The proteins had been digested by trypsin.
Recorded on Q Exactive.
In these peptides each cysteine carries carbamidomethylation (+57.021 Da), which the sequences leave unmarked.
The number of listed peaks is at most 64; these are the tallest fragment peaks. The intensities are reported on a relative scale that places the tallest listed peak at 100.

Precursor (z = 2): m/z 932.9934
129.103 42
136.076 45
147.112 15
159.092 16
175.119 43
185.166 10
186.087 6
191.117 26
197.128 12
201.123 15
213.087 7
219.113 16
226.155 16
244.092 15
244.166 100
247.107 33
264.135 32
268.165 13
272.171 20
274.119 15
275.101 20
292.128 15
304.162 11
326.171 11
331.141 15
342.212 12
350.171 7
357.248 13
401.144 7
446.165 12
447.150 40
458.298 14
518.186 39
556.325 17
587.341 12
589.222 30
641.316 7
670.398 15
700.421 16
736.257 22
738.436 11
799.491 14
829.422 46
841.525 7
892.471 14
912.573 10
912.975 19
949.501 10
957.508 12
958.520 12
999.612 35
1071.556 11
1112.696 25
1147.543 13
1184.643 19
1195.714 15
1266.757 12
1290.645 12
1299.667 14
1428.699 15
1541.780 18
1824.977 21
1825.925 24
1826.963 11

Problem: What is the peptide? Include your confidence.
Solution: {"QYGDAAM[Oxidation]LSLVLETLPK": "99%"}

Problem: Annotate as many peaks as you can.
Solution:
m/z 129.10: y1-H2O
m/z 136.08: imm Y
m/z 147.11: y1
m/z 201.12: int. LS
m/z 226.16: y2-H2O
m/z 244.09: int. GDA
m/z 244.17: y2
m/z 264.14: a2
m/z 274.12: b2-H2O
m/z 275.10: b2-NH3
m/z 292.13: b2
m/z 331.14: b3-H2O
m/z 357.25: y3
m/z 446.17: b4-H2O
m/z 447.15: b4-NH3
m/z 458.30: y4
m/z 518.19: b5-NH3
m/z 587.34: y5
m/z 589.22: b6-NH3
m/z 700.42: y6
m/z 736.26: b7-NH3
m/z 799.49: y7
m/z 912.57: y8
m/z 999.61: y9
m/z 1112.70: y10
m/z 1147.54: b11-H2O
m/z 1266.76: y12-CH4SO

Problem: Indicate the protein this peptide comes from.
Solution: Band 7 domain-containing protein (DPMN_008457, A0A9D4RZP2), residues 350 to 366.